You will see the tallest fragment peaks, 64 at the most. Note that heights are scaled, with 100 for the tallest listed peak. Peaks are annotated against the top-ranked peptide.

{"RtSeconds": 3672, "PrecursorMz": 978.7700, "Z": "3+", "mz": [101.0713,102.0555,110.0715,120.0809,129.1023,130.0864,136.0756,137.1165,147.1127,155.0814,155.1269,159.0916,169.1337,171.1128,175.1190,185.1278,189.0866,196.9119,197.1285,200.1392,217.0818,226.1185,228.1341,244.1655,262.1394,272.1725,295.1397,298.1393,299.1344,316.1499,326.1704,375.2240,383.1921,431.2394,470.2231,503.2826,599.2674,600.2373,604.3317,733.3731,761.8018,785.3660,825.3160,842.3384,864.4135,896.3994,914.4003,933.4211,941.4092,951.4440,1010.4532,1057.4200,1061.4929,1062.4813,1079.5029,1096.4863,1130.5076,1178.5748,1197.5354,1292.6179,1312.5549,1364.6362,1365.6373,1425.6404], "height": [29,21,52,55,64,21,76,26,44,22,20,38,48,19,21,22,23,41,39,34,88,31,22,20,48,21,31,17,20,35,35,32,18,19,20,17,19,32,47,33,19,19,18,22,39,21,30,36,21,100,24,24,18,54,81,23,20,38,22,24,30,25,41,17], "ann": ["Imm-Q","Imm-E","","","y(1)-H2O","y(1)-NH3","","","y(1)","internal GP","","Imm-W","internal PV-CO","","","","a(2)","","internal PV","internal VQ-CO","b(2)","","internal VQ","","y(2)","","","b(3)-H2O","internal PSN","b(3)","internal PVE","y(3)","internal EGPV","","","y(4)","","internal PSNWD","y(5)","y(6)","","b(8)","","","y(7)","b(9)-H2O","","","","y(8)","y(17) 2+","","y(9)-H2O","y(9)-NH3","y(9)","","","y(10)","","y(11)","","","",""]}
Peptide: SEVSEGPVEPSNWDQNVQSMETQIDK selected as M+1, low, 60% or SEVSEGPVEPSN[Deamidated]WDQNVQSMETQIDK, very low, 20% or SEVSEGPVEPSNWDQ[Deamidated]NVQSMETQIDK, very low, 10%
Protein's organism: Homo sapiens; Measured neutral mass: 2933.288 Da (M+1 peak)

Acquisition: organism=Homo sapiens. Cleavage enzyme: trypsin. Fragmentation was done with HCD.